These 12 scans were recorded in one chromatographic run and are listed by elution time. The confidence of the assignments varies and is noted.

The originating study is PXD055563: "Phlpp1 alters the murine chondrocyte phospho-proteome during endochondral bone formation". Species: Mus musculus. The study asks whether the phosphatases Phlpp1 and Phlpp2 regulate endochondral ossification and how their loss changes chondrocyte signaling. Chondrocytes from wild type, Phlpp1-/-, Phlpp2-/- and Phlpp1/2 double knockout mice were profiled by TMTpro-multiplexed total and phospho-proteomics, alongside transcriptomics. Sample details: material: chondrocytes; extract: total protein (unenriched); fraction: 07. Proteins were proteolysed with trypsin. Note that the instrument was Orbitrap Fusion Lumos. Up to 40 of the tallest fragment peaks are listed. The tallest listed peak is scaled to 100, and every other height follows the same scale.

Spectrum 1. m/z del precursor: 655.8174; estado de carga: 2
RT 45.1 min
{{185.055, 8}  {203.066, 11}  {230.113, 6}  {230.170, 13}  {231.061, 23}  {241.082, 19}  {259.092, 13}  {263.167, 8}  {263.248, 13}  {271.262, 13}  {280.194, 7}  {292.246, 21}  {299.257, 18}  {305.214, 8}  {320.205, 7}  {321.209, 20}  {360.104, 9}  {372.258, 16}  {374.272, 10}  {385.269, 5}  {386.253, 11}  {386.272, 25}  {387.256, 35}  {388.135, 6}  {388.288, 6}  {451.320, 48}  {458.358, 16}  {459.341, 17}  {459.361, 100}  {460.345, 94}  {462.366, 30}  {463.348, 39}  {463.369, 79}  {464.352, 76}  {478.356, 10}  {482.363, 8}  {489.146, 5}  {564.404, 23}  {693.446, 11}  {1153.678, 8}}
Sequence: DDEEEELK(tmtpro)
Match probability: 0.85
Mods: a TMTpro tag on K8 | Protein's organism: Mus musculus
Fragment annotation: 451.320 (y(1)+), 564.404 (y(2)+), 693.446 (y(3)+), 231.061 (b(2)+), 360.104 (b(3)+), 489.146 (b(4)+), 203.066 (a(2)+), 305.214 (intact tag)

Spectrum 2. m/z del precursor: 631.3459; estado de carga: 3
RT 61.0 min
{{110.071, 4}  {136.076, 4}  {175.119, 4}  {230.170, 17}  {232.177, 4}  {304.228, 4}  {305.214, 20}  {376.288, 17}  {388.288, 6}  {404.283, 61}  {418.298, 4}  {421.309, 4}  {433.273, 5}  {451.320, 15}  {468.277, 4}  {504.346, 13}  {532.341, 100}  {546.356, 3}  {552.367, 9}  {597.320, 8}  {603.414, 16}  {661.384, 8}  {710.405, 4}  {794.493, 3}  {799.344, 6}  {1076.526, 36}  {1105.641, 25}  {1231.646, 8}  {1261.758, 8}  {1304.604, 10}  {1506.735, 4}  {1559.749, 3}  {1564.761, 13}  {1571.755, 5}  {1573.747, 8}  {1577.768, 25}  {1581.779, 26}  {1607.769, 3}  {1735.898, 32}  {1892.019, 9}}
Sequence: (tmtpro)-QLDAGEEATVTK(tmtpro) plus a sodium ion in place of a proton (+21.982 Da), site not determined
Match probability: 0.40
Fragment annotation: 451.320 (y(1)+), 552.367 (y(2)+), 1231.646 (y(9)+), 433.273 (b(1)+), 546.356 (b(2)+), 661.384 (b(3)+), 1892.019 (precursor+), 305.214 (intact tag)

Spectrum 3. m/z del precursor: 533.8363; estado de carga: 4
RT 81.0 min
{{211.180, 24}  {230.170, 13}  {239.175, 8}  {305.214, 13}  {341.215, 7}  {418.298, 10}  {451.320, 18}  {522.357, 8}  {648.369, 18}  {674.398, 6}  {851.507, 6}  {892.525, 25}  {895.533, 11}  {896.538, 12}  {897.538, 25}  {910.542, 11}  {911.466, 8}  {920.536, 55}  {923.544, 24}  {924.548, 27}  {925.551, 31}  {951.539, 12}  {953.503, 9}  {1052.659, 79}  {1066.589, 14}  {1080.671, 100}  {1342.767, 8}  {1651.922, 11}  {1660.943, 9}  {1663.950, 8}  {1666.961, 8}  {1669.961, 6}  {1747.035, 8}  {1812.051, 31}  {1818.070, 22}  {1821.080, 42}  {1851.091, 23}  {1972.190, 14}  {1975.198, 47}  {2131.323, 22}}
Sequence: unknown

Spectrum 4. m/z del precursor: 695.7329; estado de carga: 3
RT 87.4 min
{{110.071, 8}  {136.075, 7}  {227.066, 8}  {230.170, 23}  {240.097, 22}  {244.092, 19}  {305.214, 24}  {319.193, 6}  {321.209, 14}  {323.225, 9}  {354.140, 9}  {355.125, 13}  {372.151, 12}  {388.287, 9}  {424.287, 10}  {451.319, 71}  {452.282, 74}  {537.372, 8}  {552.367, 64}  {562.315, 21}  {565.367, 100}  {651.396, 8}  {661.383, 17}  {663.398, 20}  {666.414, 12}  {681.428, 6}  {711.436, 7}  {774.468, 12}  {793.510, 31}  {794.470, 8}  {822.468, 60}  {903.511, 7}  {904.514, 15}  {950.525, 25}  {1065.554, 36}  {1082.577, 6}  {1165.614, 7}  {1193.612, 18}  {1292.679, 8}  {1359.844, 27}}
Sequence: (tmtpro)-FLEQQN(deam)QVLQTK(tmtpro)
Match probability: 0.99
Mods: a TMTpro tag on the N-terminus, deamidation on N6 and a TMTpro tag on K12
Fragment annotation: 451.319 (y(1)+), 552.367 (y(2)+), 793.510 (y(4)+), 452.282 (b(1)+), 565.367 (b(2)+), 822.468 (b(4)+), 950.525 (b(5)+), 1065.554 (b(6)+), 1193.612 (b(7)+), 1292.679 (b(8)+), 663.398 (y(3)-NH3+), 424.287 (a(1)+), 537.372 (a(2)+), 666.414 (a(3)+), 794.470 (a(4)+), 1165.614 (a(7)+), 244.092 (internal QN(deam)), 372.151 (internal QQN(deam)), 305.214 (intact tag)

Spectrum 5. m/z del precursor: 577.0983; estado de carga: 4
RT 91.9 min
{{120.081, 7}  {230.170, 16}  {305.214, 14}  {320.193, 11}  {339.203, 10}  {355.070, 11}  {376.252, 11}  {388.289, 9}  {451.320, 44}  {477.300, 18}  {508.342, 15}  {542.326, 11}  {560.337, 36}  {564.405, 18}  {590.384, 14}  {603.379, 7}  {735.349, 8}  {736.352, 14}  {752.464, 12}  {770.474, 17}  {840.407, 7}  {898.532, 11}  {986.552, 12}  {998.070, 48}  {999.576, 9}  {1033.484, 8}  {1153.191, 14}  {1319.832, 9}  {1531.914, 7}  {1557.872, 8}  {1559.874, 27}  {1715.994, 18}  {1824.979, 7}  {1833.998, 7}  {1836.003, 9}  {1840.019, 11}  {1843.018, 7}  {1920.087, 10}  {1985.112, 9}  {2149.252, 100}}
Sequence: no confident match

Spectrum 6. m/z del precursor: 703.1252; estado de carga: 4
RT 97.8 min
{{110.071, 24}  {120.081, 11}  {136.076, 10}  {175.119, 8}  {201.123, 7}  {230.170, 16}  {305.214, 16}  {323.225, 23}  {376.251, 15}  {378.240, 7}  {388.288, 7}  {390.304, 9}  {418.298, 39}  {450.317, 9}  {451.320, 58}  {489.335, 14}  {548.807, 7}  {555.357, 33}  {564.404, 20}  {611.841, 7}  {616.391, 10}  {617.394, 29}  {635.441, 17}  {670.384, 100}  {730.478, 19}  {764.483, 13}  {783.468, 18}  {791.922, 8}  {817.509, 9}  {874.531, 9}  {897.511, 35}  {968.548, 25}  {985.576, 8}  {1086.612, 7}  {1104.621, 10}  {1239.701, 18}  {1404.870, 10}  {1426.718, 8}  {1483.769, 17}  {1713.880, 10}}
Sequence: (tmtpro)-AAAVLSGASAGSPAGAPGGPGGLSAVGSGPR with an M+1 precursor
Match probability: 0.60
Fragment annotation: 175.119 (y(1)+), 376.251 (b(1)+), 617.394 (b(4)+), 730.478 (b(5)+), 817.509 (b(6)+), 874.531 (b(7)+), 305.214 (intact tag)

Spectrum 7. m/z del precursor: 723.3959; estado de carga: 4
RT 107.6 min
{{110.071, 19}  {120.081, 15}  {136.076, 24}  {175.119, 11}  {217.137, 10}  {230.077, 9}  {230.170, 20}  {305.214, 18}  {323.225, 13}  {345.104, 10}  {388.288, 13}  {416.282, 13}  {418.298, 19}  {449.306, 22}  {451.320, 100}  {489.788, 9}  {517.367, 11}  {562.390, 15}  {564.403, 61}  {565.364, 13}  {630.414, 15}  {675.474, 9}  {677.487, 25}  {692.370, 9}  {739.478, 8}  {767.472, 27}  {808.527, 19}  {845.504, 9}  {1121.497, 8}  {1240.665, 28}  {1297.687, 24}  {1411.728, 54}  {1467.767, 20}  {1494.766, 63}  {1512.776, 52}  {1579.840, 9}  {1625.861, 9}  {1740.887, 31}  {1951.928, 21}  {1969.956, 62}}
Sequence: (tmtpro)-LVAQEYYEVLDHC(cam)SSILNK(tmtpro) with an M+1 precursor
Match probability: 0.60
Fragment annotation: 451.320 (y(1)+), 565.364 (y(2)+), 418.298 (b(1)+), 517.367 (b(2)+), 845.504 (b(5)+), 110.071 (imm. H), 136.076 (imm. Y), 305.214 (intact tag)

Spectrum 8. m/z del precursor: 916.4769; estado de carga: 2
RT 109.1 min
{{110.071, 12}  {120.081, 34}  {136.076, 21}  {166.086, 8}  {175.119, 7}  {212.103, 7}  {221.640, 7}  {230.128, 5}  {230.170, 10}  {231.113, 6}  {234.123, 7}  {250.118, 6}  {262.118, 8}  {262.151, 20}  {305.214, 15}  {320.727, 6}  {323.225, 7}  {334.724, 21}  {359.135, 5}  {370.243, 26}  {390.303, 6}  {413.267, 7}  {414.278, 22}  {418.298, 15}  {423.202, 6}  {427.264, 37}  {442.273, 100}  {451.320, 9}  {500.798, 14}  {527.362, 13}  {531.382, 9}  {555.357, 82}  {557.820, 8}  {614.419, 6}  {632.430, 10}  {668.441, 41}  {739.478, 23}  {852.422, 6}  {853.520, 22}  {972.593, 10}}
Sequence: (tmtpro)-HILANFNNYQFF
Match probability: 0.99
Mods: a TMTpro tag on the N-terminus | Protein's organism: Mus musculus
Fragment annotation: 166.086 (y(1)+), 442.273 (b(1)+), 555.357 (b(2)+), 668.441 (b(3)+), 739.478 (b(4)+), 853.520 (b(5)+), 500.798 (b(6)++), 557.820 (b(7)++), 423.202 (y(3)-H2O+), 414.278 (a(1)+), 527.362 (a(2)+), 234.123 (internal NF-CO), 262.118 (internal NF), 110.071 (imm. H), 120.081 (imm. F), 136.076 (imm. Y), 305.214 (intact tag)

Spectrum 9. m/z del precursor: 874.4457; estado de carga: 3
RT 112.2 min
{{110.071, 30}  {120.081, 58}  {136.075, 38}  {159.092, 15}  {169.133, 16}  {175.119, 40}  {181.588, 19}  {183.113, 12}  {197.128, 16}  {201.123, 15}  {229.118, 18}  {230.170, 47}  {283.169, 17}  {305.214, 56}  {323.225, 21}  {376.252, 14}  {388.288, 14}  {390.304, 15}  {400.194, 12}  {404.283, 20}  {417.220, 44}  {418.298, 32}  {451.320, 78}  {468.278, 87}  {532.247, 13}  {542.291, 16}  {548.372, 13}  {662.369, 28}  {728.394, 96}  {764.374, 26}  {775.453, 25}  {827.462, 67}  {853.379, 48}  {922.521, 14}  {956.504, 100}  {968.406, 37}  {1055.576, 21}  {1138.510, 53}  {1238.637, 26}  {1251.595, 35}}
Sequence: (tmtpro)-YPYVEVNSILGIDSAYDQNR with an M+1 precursor
Match probability: 0.99
Mods: a TMTpro tag on the N-terminus | Protein's organism: Mus musculus
Fragment annotation: 175.119 (y(1)+), 417.220 (y(3)+), 532.247 (y(4)+), 853.379 (y(7)+), 968.406 (y(8)+), 1138.510 (y(10)+), 1251.595 (y(11)+), 468.278 (b(1)+), 728.394 (b(3)+), 827.462 (b(4)+), 956.504 (b(5)+), 1055.576 (b(6)+), 400.194 (y(3)-NH3+), 1238.637 (b(8)-H2O+), 183.113 (internal SI-H2O), 201.123 (internal SI), 229.118 (internal VE), 136.075 (imm. Y), 305.214 (intact tag)

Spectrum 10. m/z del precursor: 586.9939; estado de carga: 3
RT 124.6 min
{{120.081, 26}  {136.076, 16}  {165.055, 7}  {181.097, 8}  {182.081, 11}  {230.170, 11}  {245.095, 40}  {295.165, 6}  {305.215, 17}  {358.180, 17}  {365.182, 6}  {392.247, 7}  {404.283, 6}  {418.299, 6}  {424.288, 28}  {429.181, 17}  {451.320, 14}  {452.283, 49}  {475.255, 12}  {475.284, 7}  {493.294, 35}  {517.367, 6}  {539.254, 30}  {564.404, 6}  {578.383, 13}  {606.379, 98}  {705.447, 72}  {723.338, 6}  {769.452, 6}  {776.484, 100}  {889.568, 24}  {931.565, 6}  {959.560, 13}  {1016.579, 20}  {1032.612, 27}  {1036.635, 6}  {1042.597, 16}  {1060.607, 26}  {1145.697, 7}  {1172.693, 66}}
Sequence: (tmtpro)-STIVAIFPSPM(ox)LY
Match probability: 0.75
Other contenders: (tmtpro)-STIVAIFPSP(ox)MLY - 0.20
Fragment annotation (top candidate): 182.081 (y(1)+), 295.165 (y(2)+), 539.254 (y(4)+), 723.338 (y(6)+), 392.247 (b(1)+), 493.294 (b(2)+), 606.379 (b(3)+), 705.447 (b(4)+), 776.484 (b(5)+), 889.568 (b(6)+), 1036.635 (b(7)+), 475.255 (y(4)-CH4SO+), 475.284 (b(2)-H2O+), 578.383 (a(3)+), 245.095 (internal PM(ox)), 358.180 (internal PM(ox)L), 429.181 (internal PSPM(ox)), 120.081 (imm. F), 136.076 (imm. Y), 305.215 (intact tag)

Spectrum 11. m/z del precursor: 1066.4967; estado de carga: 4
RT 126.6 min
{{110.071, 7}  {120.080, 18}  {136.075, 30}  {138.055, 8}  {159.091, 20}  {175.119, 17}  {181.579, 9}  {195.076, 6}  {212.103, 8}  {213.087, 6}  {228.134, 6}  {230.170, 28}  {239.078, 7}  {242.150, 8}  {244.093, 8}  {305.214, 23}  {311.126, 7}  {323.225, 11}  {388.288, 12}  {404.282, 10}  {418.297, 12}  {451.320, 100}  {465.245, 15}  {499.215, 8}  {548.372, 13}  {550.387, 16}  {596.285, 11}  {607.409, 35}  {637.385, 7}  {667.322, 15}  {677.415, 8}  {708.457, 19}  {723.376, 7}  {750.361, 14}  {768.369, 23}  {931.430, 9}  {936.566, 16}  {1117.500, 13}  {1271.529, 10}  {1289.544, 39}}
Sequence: (tmtpro)-C(cam)MATYGEGDPTDNAQDFYDWLQETDVDLTGVK(tmtpro)
Match probability: 0.90
Mods: a TMTpro tag on the N-terminus, carbamidomethylation on C1 and a TMTpro tag on K32 | Protein's organism: Mus musculus
Fragment annotation: 451.320 (y(1)+), 550.387 (y(2)+), 607.409 (y(3)+), 708.457 (y(4)+), 936.566 (y(6)+), 465.245 (b(1)+), 596.285 (b(2)+), 667.322 (b(3)+), 768.369 (b(4)+), 931.430 (b(5)+), 1117.500 (b(7)+), 1289.544 (b(9)+), 750.361 (b(4)-H2O+), 1271.529 (b(9)-H2O+), 213.087 (internal DP), 242.150 (internal LQ), 244.093 (internal QD), 499.215 (internal PTDNA), 120.080 (imm. F), 136.075 (imm. Y), 159.091 (imm. W), 305.214 (intact tag)

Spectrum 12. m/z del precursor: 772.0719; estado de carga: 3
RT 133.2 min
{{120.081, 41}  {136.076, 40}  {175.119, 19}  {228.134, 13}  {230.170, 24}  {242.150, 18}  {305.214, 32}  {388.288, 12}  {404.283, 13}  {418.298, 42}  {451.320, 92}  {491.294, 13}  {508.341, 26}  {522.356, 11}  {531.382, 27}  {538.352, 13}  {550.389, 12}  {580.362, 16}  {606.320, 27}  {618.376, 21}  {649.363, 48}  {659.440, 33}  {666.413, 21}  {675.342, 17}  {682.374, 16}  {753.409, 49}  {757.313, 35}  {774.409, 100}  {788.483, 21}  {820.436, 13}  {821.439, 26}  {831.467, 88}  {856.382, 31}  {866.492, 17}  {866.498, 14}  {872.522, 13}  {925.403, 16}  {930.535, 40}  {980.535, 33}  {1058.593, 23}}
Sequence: (tmtpro)-WDC(triox)VSSILQVGGTIIGSAR
Match probability: 0.40
Fragment annotation: 175.119 (y(1)+), 831.467 (y(9)+), 930.535 (y(10)+), 1058.593 (y(11)+), 491.294 (b(1)+), 606.320 (b(2)+), 757.313 (b(3)+), 856.382 (b(4)+), 925.403 (b(5)-H2O+), 305.214 (intact tag)